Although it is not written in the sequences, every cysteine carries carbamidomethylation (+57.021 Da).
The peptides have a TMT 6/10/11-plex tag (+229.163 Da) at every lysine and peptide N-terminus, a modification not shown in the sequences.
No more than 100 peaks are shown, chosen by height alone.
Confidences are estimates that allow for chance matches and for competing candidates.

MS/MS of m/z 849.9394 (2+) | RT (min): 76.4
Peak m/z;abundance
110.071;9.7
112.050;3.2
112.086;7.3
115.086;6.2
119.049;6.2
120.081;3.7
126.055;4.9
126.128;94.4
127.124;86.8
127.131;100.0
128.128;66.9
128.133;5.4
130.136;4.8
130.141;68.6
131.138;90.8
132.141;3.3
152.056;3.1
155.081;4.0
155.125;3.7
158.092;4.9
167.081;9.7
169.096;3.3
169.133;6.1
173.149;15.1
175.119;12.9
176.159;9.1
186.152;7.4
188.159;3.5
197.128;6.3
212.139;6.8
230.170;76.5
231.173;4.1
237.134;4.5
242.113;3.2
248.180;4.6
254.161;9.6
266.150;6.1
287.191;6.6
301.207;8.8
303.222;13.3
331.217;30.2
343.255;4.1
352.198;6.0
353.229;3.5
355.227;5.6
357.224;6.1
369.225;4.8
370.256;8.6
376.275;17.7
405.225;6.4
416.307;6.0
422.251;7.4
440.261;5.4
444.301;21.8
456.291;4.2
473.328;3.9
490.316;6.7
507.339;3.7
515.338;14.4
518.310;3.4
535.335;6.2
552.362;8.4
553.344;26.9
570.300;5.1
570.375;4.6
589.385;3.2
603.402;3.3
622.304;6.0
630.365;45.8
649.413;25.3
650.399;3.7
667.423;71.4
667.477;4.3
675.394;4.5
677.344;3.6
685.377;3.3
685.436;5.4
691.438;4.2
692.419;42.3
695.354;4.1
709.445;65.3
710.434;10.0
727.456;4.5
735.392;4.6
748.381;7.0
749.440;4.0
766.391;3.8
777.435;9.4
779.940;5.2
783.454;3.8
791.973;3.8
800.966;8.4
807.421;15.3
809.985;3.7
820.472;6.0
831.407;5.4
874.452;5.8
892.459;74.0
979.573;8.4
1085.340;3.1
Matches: {"TLADFDPRVS[+79.9663]IR": "very strong"}
Monoisotopic mass: 1697.8705 Da
Intensity explained: 64%
Protein: Ephrin type-A receptor 2 (EPHA2, P29317)
Residues: 883-894
Order not fixed by the main ion series: P7-I11
Peak annotations:
* 112.086 = R-NH3 immonium
* 120.081 = F immonium
* 126.128 = tag reporter
* 127.124 = tag reporter
* 127.131 = tag reporter
* 128.128 = tag reporter
* 128.133 = tag reporter
* 130.136 = tag reporter
* 130.141 = tag reporter
* 131.138 = tag reporter
* 132.141 = tag reporter isotope
* 158.092 = y1-NH3
* 175.119 = y1
* 230.170 = whole tag
* 231.173 = whole tag isotope
* 303.222 = a1
* 331.217 = b1
* 353.229 = internal-PRV
* 355.227 = y6-H3PO4^2
* 357.224 = y3-H3PO4
* 416.307 = a2
* 444.301 = b2
* 456.291 = y4-H3PO4
* 515.338 = b3
* 630.365 = b4
* 709.445 = y6-H3PO4
* 749.440 = a5
* 777.435 = b5
* 807.421 = y6
* 874.452 = b6-H2O
* 892.459 = b6

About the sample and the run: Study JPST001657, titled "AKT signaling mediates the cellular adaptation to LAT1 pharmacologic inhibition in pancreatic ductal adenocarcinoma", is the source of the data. The sample originates from Homo sapiens. Cell lysates digested, labelled with tandem mass tags, phosphopeptides enriched by immobilized metal affinity chromatography (stepwise elution fractions); LC-MS/MS on a Q Exactive with MS2-based TMT quantitation. The sample was digested using trypsin. The instrument used was Q Exactive.